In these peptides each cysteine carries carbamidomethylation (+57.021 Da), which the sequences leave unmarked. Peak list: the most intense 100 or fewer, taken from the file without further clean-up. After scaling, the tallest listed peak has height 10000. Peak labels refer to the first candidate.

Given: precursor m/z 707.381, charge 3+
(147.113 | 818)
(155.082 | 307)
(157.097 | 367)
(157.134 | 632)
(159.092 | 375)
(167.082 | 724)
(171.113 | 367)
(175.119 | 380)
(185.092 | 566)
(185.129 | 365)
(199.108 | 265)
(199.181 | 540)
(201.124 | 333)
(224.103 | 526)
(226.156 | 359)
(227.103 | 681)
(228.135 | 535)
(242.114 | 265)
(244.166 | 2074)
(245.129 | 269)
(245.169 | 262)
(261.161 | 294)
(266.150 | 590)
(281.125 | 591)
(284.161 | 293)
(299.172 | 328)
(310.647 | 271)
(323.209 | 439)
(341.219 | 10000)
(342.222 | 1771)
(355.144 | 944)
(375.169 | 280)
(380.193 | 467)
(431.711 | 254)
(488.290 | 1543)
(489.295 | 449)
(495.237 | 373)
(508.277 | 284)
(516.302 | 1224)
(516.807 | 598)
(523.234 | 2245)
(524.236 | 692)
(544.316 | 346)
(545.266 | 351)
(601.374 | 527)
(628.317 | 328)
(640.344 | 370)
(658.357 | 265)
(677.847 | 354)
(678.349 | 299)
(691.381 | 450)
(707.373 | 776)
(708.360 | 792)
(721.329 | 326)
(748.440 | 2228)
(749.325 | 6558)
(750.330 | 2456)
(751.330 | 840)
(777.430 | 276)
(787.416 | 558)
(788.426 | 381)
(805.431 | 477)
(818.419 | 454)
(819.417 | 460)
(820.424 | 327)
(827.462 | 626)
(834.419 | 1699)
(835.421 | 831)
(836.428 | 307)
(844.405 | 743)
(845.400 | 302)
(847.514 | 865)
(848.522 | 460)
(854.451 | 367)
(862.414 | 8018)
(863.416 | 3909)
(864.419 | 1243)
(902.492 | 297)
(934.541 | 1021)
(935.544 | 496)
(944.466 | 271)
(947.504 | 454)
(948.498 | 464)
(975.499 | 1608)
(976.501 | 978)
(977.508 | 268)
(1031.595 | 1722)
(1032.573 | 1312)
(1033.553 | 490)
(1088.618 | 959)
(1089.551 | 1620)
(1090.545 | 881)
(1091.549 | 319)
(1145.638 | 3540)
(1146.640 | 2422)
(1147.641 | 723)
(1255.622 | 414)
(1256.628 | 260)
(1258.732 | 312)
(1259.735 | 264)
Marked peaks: 147.11 -> y(1)+ +K; 244.17 -> y(2)+ +P; 341.22 -> y(3)+ +P; 171.11 -> y(3)++; 488.29 -> y(4)+ +F; 601.37 -> y(5)+ +L; 748.44 -> y(6)+ +F; 847.51 -> y(7)+ +V; 934.54 -> y(8)+ +S; 1031.60 -> y(9)+ +P; 516.30 -> y(9)++; 1088.62 -> y(10)+ +G; 1145.64 -> y(11)+ +G; 1258.73 -> y(12)+ +L; 355.14 -> b(3)+ +PPC; 523.23 -> b(5)+ +PA; 749.33 -> b(7)+ +PE; 862.41 -> b(8)+ +L; 975.50 -> b(9)+ +L; 1089.55 -> b(11)+ +GG; 226.16 -> y(2)-H2O+; 323.21 -> y(3)-H2O+; 844.41 -> b(8)-H2O+; 1255.62 -> b(13)-H2O+; 495.24 -> a(5)+; 834.42 -> a(8)+; 947.50 -> a(9)+; 155.08 -> internal GP; 157.10 -> internal PS-CO; 167.08 -> internal PS-H2O; 185.09 -> internal PS; 199.11 -> internal PE-CO; 224.10 -> internal GPS-H2O; 227.10 -> internal PE; 228.14 -> internal LGG; 242.11 -> internal GPS; 245.13 -> internal FP; 261.16 -> internal FL; 266.15 -> internal PAP; 284.16 -> internal PSV; 508.28 -> internal PAPEL; 544.32 -> internal PSVFL; 691.38 -> internal PSVFLF; 245.17 -> y(2)+ M+1; 342.22 -> y(3)+ M+1; 489.30 -> y(4)+ M+1; 516.81 -> y(9)++ M+1; 524.24 -> b(5)+ M+1; 750.33 -> b(7)+ M+1; 751.33 -> b(7)+ M+2; 835.42 -> a(8)+ M+1; 836.43 -> a(8)+ M+2; 848.52 -> y(7)+ M+1; 863.42 -> b(8)+ M+1; 864.42 -> b(8)+ M+2; 935.54 -> y(8)+ M+1; 976.50 -> b(9)+ M+1; 977.51 -> b(9)+ M+2; 1090.55 -> b(11)+ M+1; 1091.55 -> b(11)+ M+2; 1146.64 -> y(11)+ M+1; 1147.64 -> y(11)+ M+2; 1256.63 -> b(13)-H2O+ M+1; 1259.74 -> y(12)+ M+1
Top hit: PPCPAPELLGGPSVFLFPPK, probability 0.99
Modified residues: only the fixed ones | Formula: C102H154N22O25S | Calculated mass: 2119.1176 Da | Matched intensity: 84% | Backbone bonds with an ion: 15 of 19 | Precursor neutral mass: 2119.121 Da

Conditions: Biological source: Homo sapiens. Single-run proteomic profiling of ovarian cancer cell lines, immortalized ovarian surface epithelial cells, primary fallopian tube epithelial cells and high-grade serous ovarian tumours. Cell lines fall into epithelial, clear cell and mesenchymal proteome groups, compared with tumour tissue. Conditions of this sample: material: high-grade serous ovarian tumour tissue; clinical group: high-grade serous ovarian cancer. Fragmented by HCD.